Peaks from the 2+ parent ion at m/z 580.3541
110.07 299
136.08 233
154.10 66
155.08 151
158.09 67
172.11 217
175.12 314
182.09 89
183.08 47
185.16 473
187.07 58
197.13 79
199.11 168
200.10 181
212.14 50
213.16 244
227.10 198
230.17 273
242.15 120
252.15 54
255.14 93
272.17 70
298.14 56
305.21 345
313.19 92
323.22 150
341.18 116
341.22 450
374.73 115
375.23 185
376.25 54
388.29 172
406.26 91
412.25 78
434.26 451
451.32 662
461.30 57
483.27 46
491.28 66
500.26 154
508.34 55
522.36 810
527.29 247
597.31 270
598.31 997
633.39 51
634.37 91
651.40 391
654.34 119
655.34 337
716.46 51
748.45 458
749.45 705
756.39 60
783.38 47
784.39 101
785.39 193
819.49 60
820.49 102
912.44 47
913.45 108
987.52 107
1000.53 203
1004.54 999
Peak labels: 185.16 [a2]; 213.16 [b2]; 298.14 [internal APE]; 305.21 [whole tag]; 313.19 [internal IQA]; 341.22 [b3]; 374.73 [y4^2]; 412.25 [b4]; 451.32 [y1]; 522.36 [y2]; 633.39 [y3-H2O]; 634.37 [y3-NH3]; 651.40 [y3]; 748.45 [y4]; 819.49 [y5]
Best match: VIQAPEAK[TMTpro] (confident)
Elemental formula: C46[13C]7H91N11[15N]2O15
Share of listed intensity explained: 32%
Backbone bonds with an ion: 6 of 7
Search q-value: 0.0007
From protein: Importin-5 (Ipo5, Q8BKC5)

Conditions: The origin of the sample is Mus musculus. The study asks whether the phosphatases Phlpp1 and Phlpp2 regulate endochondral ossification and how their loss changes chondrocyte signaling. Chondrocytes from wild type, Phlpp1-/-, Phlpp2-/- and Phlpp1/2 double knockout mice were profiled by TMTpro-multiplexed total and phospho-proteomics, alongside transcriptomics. Recorded for this sample: material: chondrocytes; extract: total protein (unenriched); fraction: 09. Protease for the digest: trypsin. Data were collected on Orbitrap Fusion Lumos.